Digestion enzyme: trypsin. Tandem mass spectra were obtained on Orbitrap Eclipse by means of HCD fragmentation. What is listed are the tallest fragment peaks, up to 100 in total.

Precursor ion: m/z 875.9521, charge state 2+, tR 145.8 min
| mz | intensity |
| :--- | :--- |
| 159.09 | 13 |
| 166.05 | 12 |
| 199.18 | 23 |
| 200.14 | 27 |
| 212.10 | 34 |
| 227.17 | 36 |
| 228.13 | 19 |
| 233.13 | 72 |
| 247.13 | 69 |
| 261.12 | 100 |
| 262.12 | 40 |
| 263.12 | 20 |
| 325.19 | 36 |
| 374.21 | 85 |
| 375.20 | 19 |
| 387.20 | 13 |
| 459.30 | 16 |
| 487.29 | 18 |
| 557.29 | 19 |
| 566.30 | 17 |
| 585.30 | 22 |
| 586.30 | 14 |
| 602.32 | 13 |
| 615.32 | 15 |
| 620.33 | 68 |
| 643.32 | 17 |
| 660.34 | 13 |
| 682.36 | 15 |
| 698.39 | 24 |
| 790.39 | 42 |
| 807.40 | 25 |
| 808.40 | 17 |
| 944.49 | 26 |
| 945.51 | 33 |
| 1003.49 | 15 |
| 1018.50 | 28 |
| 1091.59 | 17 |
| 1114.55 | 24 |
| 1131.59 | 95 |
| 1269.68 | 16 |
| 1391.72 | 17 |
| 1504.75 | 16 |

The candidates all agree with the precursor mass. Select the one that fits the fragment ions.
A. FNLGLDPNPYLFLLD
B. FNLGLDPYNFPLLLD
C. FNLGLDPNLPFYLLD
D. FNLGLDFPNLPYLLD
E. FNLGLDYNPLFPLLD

Pick D, FNLGLDFPNLPYLLD.

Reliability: very strong
Fragment ions: 247.13 (y(2)), 262.12 (b(2)), 325.19 (internal PNL), 374.21 (internal LPY), 375.20 (b(3)), 487.29 (internal LPYL), 585.30 (internal PNLPY), 602.32 (y(5)-H2O), 620.33 (y(5)), 660.34 (b(6)), 698.39 (internal PNLPYL), 790.39 (b(7)-NH3), 807.40 (b(7)), 944.49 (y(8)), 1018.50 (b(9)), 1091.59 (y(9)), 1114.55 (b(10)-NH3), 1131.59 (b(10)), 1391.72 (b(12))